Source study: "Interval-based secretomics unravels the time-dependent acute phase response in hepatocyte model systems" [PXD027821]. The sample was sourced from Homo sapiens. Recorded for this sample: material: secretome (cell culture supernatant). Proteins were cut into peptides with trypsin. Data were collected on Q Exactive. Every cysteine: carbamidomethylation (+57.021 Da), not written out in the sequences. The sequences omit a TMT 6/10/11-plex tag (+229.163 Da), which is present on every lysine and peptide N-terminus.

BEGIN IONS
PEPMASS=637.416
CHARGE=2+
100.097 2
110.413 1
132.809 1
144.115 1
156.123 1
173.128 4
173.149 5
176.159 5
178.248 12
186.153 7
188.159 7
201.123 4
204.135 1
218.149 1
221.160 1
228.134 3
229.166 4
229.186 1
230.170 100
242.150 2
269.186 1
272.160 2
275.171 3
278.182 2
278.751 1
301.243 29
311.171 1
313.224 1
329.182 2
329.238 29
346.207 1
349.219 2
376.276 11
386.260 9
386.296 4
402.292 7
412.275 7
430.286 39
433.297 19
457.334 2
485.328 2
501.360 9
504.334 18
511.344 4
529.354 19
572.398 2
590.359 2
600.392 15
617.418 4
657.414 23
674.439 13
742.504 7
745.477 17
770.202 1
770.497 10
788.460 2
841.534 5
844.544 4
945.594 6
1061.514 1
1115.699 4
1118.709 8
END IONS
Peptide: VTVAGLAGK
Reliability: high, 99%
Other possibilities: n/a
Chemical formula: C52[13C]8H106N12[15N]2O15
Calculated mass: 1272.8171 Da
Explained intensity: 81%
Backbone bonds with an ion: 8 of 8
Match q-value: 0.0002
Precursor neutral mass: 1272.817 Da
Order taken from the database: none
Peak annotations: 230.170 is tag ion, 430.286 is b2, 329.238 is b1, 301.243 is a1, 657.414 is b5, 529.354 is b3, 433.297 is y2, 504.334 is y3, 745.477 is y6, 600.392 is b4, 674.439 is y5, 376.276 is y1, 770.497 is b6, 501.360 is a3, 412.275 is b2-H2O, 402.292 is a2, 742.504 is a6, 945.594 is y8, 841.534 is b7, 844.544 is y7, 173.128 is int TV-CO, 617.418 is y4, 511.344 is b3-H2O, 201.123 is int TV, 228.134 is int VAG, 242.150 is int AGL, 272.160 is int TVA, 329.182 is int TVAG, 572.398 is a4